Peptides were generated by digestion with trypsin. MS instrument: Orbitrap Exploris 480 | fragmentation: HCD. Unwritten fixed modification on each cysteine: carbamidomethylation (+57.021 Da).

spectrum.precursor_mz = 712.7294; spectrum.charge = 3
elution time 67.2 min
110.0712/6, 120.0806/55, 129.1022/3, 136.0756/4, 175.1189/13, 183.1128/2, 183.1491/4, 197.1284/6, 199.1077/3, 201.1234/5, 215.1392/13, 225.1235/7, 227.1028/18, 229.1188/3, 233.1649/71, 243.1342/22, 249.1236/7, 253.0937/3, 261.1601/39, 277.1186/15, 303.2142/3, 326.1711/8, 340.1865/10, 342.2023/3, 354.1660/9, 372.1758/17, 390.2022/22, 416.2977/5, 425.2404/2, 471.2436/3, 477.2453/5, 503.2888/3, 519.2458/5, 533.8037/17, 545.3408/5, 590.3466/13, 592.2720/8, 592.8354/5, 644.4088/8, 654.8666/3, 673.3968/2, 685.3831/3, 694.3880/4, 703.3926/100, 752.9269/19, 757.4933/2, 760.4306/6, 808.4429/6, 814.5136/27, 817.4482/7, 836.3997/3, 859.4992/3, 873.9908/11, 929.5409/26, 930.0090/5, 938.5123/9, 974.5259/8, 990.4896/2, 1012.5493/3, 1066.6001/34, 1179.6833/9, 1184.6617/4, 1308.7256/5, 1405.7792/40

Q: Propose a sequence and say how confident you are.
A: LFELEVPEIHDGLVEIKGV
ID confidence: good, 90%

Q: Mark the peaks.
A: y13^2+ (703.39); a2 (233.16); imm(F) (120.08); y13 (1405.78); b2 (261.16); y10 (1066.60); y8 (814.51); y9 (929.54); b3 (390.20); EL internal (243.13); y14^2+ (752.93); PE internal (227.10); y10^2+ (533.80); FE internal (277.12); EL-28 internal (215.14); y11^2+ (590.35); y16^2+ (873.99); PEI internal (340.19); y11 (1179.68); y17^2+ (938.51); EVP internal (326.17); y6 (644.41); FE-28 internal (249.12); y15^2+ (817.45); EL-18 internal (225.12); VP internal (197.13); y15-18^2+ (808.44); imm(H) (110.07); FELE internal (519.25); EV-28 internal (201.12); y4 (416.30); y5 (545.34); y12 (1308.73); y17-17^2+ (930.01); y13-18^2+ (694.39); EV internal (229.12); LEV internal (342.20); y12^2+ (654.87); PE-28 internal (199.11); b4 (503.29); HD internal (253.09); y7 (757.49)

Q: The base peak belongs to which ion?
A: m/z 703.3926 is y13^2+: the last 13 residues (PEIHDGLVEIKGV), charge 2+.